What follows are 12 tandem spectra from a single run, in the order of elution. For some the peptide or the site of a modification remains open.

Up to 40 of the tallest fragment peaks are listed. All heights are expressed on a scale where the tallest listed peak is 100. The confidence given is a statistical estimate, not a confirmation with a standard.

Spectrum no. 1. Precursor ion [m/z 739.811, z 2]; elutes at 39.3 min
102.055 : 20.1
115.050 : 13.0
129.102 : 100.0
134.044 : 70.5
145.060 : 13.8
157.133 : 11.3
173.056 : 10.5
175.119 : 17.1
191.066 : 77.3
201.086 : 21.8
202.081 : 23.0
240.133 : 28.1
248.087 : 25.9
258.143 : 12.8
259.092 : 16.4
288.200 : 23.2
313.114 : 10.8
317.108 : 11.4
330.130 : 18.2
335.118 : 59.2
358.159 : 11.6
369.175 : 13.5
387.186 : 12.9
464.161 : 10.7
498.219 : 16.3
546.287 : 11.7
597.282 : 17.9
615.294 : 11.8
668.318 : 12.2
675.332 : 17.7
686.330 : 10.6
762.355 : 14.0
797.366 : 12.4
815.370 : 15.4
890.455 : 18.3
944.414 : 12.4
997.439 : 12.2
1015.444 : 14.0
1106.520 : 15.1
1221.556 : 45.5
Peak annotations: 134.04 (y1), 191.07 (y2), 248.09 (y3), 335.12 (y4), 464.16 (y5), 258.14 (b2), 387.19 (b3), 615.29 (b5), 686.33 (b6), 815.37 (b7), 944.41 (b8), 1015.44 (b9), 173.06 (y2-H2O), 317.11 (y4-H2O), 240.13 (b2-H2O), 369.18 (b3-H2O), 498.22 (b4-H2O), 597.28 (b5-H2O), 668.32 (b6-H2O), 797.37 (b7-H2O), 997.44 (b9-H2O), 102.06 (a1), 115.05 (internal GG), 145.06 (internal SG), 201.09 (internal AE), 202.08 (internal SGG), 259.09 (internal EE), 330.13 (internal AEE), 358.16 (internal EEV)
Interpretation: EKEEVAEEAQ(+0.98)SGGD [high, 98%]
Mods: deamidation on Q10; Source protein: Gamma-synuclein (EGK_19662, A0A8J8XDQ0); Order taken from the database: E1-K2, E4-V5

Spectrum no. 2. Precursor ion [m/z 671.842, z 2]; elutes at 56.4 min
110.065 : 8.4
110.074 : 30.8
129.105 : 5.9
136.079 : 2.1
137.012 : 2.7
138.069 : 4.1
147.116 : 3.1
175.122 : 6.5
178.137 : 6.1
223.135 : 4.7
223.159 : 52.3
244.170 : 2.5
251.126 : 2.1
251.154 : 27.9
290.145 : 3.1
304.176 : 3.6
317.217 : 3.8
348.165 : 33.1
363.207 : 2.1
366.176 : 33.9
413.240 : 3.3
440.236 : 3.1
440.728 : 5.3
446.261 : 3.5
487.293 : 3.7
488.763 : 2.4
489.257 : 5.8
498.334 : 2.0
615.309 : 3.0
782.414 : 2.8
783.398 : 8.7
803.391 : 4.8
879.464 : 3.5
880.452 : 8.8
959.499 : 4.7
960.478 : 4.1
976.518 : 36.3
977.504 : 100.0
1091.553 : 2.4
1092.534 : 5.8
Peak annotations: 290.15 (y2), 615.31 (y5), 783.40 (y7), 880.45 (y8), 440.73 (y8++), 977.50 (y9), 489.26 (y9++), 1092.53 (y10), 251.15 (b2), 366.18 (b3), 959.50 (y9-H2O), 960.48 (y9-NH3), 348.17 (b3-H2O), 223.16 (a2), 110.07 (imm H)
Interpretation: HIDPPPAPVQ(+0.98)DR [fairly high, 95%]
Mods: deamidation on Q10; Order taken from the database: H1-I2, P6-A7, P8-Q10, D11-R12

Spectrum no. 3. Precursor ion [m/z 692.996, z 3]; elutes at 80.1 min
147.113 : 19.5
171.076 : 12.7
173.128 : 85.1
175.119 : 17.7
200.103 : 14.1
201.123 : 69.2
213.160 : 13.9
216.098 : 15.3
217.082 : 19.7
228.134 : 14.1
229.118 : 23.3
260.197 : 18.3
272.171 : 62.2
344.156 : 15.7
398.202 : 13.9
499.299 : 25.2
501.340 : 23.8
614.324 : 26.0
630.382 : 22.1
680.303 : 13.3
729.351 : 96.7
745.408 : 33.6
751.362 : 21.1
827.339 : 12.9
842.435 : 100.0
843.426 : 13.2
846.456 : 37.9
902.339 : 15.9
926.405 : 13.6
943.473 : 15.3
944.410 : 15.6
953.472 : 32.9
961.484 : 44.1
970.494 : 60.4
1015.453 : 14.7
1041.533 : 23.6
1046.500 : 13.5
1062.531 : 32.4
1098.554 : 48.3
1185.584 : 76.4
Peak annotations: 147.11 (y1), 260.20 (y2), 501.34 (y4), 630.38 (y5), 745.41 (y6), 846.46 (y7), 961.48 (y8), 1062.53 (y9), 229.12 (b2), 680.30 (b6), 944.41 (b8), 1015.45 (b9), 943.47 (y8-H2O), 926.41 (b8-H2O), 201.12 (a2)
Interpretation: VQ(+0.98)AQHDYTATDTDELQLK [medium, 75%]; VQAQ(+0.98)HDYTATDTDELQLK [very low, 20%]
Same sequence; the site is what is uncertain.

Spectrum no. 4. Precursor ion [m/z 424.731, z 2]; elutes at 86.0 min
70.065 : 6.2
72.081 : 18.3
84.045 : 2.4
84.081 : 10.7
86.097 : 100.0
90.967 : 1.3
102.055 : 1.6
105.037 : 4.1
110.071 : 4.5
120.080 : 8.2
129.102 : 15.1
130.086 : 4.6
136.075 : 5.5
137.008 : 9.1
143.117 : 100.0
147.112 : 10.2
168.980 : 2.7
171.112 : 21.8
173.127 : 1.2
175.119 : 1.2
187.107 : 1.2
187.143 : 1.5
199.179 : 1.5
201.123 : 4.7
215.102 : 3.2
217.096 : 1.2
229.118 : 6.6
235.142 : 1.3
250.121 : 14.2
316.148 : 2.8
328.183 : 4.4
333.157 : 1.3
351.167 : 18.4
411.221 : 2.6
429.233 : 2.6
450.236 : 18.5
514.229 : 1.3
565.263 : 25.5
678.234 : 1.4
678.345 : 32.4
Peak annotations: 147.11 (y1), 250.12 (y2), 351.17 (y3), 450.24 (y4), 565.26 (y5), 678.35 (y6), 171.11 (b2), 129.10 (y1-H2O), 130.09 (y1-NH3), 333.16 (y3-H2O), 143.12 (a2), 173.13 (internal VT-CO), 187.11 (internal DV-CO), 201.12 (internal VT), 215.10 (internal DV), 229.12 (internal LD), 316.15 (internal DVT), 328.18 (internal LDV), 429.23 (internal LDVT), 72.08 (imm V), 84.08 (imm K-NH3), 86.10 (imm L/I)
Interpretation: GLLDVTCK [high, 99%]
Mods: none; Order taken from the database: G1-L2

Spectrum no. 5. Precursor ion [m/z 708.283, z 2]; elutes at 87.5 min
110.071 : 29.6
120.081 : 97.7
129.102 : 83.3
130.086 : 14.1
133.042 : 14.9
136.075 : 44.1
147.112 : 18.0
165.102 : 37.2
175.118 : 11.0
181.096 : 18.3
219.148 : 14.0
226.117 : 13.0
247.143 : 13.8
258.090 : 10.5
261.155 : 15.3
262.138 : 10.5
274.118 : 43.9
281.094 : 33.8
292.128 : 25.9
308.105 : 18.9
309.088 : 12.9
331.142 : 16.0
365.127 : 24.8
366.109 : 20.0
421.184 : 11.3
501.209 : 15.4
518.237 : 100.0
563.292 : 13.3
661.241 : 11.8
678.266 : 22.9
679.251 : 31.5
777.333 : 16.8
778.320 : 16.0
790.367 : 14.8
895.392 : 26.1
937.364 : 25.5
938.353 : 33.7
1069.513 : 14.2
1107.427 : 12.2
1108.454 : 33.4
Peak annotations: no assignments
Interpretation: unassigned

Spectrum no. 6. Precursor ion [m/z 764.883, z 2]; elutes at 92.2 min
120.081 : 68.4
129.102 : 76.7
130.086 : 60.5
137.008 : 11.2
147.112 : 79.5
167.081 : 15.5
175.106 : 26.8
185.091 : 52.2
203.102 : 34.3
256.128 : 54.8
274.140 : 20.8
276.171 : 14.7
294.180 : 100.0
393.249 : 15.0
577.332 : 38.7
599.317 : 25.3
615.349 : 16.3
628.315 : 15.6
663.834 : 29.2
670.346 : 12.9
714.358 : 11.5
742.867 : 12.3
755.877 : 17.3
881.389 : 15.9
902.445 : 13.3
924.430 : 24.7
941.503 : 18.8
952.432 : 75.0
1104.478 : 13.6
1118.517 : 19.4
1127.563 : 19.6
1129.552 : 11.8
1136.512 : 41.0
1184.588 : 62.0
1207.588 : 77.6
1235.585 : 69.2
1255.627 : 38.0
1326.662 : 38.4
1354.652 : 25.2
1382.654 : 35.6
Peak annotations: 147.11 (y1), 294.18 (y2), 393.25 (y3), 577.33 (y5), 1127.56 (y11), 1184.59 (y12), 1255.63 (y13), 628.32 (y13++), 1326.66 (y14), 663.83 (y14++), 714.36 (y15++), 203.10 (b2), 274.14 (b3), 881.39 (b10), 952.43 (b11), 1136.51 (b13), 1235.59 (b14), 1382.65 (b15), 129.10 (y1-H2O), 130.09 (y1-NH3), 276.17 (y2-H2O), 185.09 (b2-H2O), 256.13 (b3-H2O), 175.11 (a2), 1207.59 (a14), 1354.65 (a15), 755.88 (prec-H2O++), 120.08 (imm F)
Interpretation: TTAAGGESALAPSVFK with a sodium ion in place of a proton (+21.982 Da); the site is not settled [fairly high, 90%]

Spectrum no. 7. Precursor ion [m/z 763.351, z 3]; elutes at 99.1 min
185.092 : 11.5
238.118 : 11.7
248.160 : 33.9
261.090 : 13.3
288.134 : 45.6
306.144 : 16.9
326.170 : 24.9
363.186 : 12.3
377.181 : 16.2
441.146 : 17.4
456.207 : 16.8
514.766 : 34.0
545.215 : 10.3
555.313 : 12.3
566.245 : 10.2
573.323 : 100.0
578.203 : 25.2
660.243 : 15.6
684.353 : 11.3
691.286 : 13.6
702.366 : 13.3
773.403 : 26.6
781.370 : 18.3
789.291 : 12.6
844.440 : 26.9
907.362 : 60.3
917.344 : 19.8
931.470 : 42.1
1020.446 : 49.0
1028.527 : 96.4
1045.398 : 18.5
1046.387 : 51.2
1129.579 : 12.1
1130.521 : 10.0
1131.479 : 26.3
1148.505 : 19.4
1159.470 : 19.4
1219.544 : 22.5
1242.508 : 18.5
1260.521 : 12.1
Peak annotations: 248.16 (y2), 363.19 (y3), 573.32 (y5), 702.37 (y6), 773.40 (y7), 844.44 (y8), 931.47 (y9), 1028.53 (y10), 514.77 (y10++), 1129.58 (y11), 261.09 (b2), 545.22 (b4), 660.24 (b5), 789.29 (b6), 917.34 (b7), 1046.39 (b8), 1159.47 (b9), 1260.52 (b10), 555.31 (y5-H2O), 684.35 (y6-H2O), 1242.51 (b10-H2O), 1131.48 (a9), 185.09 (internal PS), 326.17 (internal PLD), 456.21 (internal PSAAE)
Interpretation: MEFHDQ(+0.98)QELTPSAAEPLDTK [fairly high, 90%]; MEFHDQQ(+0.98)ELTPSAAEPLDTK [very low, 10%]
Same sequence; the site is what is uncertain.
Mods: deamidation on Q6; Order taken from the database: M1-E2, F3-H4, P16-L17, T19-K20

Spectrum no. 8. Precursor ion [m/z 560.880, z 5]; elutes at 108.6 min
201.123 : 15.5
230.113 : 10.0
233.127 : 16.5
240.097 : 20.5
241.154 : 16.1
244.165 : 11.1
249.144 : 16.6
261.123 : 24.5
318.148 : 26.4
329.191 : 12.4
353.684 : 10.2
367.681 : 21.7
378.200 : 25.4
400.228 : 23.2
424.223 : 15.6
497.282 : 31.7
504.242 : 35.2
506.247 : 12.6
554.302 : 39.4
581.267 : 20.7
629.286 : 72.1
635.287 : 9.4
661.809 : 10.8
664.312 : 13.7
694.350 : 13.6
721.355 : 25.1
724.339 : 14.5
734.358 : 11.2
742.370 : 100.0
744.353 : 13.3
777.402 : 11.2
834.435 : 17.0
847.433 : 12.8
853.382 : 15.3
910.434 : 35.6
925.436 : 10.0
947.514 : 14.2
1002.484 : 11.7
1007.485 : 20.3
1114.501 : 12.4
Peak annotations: 329.19 (y3), 400.23 (y4), 497.28 (y5), 249.14 (y5++), 554.30 (y6), 664.31 (b7), 777.40 (b8), 910.43 (b19++), 1002.48 (b21++)
Interpretation: GHNGLQGLP(+15.99)GLAGHHGDQGAP(+15.99)GSVGPAGPR [very low, 35%]; anything else [medium, 65%]

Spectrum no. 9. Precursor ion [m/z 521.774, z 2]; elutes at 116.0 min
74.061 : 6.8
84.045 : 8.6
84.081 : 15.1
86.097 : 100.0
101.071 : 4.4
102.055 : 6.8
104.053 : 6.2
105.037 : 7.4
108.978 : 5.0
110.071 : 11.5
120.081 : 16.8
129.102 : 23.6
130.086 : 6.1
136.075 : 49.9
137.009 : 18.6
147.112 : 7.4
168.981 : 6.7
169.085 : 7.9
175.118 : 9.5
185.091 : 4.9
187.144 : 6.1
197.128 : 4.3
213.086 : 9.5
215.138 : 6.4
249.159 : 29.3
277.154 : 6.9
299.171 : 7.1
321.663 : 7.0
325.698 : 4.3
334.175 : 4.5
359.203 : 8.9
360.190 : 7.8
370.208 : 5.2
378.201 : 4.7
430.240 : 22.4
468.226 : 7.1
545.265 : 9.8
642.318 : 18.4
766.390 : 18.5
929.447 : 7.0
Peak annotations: 147.11 (y1), 468.23 (y4), 766.39 (y7), 929.45 (y8), 277.15 (b2), 334.18 (b3), 129.10 (y1-H2O), 130.09 (y1-NH3), 249.16 (a2), 299.17 (internal GIQ), 370.21 (internal GIQA), 84.05 (imm Q-NH3), 84.08 (imm K-NH3), 86.10 (imm L/I), 101.07 (imm Q), 120.08 (imm F), 136.08 (imm Y)
Interpretation: LYGIQAFCK [medium, 80%]; anything else [very low, 20%]

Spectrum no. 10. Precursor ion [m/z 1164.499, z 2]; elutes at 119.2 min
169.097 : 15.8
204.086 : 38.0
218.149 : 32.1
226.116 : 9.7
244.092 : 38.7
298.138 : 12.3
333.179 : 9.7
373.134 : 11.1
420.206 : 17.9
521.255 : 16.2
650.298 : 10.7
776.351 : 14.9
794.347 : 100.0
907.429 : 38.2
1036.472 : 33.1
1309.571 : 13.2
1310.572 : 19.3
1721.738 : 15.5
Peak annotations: 218.15 (y2), 333.18 (y3), 420.21 (y4), 521.26 (y5), 650.30 (y6), 794.35 (y8), 907.43 (y9), 1036.47 (y10), 1309.57 (y13), 1721.74 (y17), 776.35 (y8-H2O), 169.10 (internal PA), 298.14 (internal PAE), 373.13 (internal AEDG), 1310.57 (y13 iso1)
Interpretation: S(+79.97)PLQTPAEDGSEELGSETSDAK [low, 45%]; SPLQT(+79.97)PAEDGSEELGSETSDAK [low, 45%]
Same sequence; the site is what is uncertain.

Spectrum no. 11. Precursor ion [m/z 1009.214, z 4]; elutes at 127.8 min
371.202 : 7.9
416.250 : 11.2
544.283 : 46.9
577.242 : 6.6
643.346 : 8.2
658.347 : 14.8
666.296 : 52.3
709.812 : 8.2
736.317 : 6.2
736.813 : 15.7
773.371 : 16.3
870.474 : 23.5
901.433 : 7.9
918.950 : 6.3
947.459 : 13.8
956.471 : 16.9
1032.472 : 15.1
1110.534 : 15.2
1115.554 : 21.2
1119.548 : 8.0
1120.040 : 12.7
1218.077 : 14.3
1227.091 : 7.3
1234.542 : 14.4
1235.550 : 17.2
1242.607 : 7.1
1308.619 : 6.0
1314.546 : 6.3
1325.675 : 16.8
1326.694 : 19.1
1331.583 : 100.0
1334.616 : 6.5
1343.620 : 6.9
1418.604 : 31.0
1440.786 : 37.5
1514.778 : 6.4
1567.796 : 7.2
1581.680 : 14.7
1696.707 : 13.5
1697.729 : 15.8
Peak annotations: 371.20 (y3), 658.35 (y6), 773.37 (y7), 901.43 (y8), 1032.47 (y9), 1234.54 (y11), 1331.58 (y12), 666.30 (y12++), 1418.60 (y13), 709.81 (y13++), 1581.68 (y14), 1696.71 (y15), 956.47 (b19++), 1120.04 (b22++), 1227.09 (b24++), 1308.62 (b25++), 1314.55 (y12-NH3), 1242.61 (b13-NH3), 918.95 (b18-H2O++), 947.46 (b19-H2O++), 1218.08 (b24-H2O++), 1343.62 (b26-NH3++), 1235.55 (y11 iso1)
Interpretation: QSPDHPTVGAGVLHITEN(+0.98)GPTEVDYSPSDMQDSSLSHK [low, 40%]; Q(+0.98)SPDHPTVGAGVLHITENGPTEVDYSPSDMQDSSLSHK [very low, 25%]; anything else [very low, 35%]
Same sequence; the site is what is uncertain.

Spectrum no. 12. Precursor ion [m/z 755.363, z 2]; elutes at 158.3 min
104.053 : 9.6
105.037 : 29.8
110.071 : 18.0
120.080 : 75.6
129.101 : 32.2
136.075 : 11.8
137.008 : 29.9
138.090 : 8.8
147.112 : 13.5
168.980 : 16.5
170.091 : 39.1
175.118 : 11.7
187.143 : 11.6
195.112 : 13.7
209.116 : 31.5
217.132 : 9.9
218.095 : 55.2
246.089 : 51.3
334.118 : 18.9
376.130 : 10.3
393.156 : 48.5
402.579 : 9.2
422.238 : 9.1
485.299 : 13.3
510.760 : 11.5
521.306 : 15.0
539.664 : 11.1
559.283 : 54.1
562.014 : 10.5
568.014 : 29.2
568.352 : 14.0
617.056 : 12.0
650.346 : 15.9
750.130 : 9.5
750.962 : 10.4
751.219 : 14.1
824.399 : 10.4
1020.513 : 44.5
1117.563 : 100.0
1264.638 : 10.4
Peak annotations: 147.11 (y1), 1020.51 (y9), 510.76 (y9++), 1117.56 (y10), 559.28 (y10++), 1264.64 (y11), 246.09 (b2), 393.16 (b3), 129.10 (y1-H2O), 376.13 (b3-NH3), 218.10 (a2), 195.11 (internal PP), 422.24 (internal PPNL), 521.31 (internal PPNLV), 650.35 (internal PPNLVE), 104.05 (imm M), 120.08 (imm F)
Interpretation: NMFPPNLVEACFK [medium, 75%]; anything else [very low, 25%]

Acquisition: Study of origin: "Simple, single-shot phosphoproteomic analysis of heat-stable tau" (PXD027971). The study's record names Macaca mulatta and Rattus norvegicus. Sample details: material: dorsolateral prefrontal cortex; time: 15.5 years of age; age group: young; extract: heat-stable fraction, total lysate (unenriched). The sample was digested using trypsin. Measurements were performed with Q Exactive as the instrument.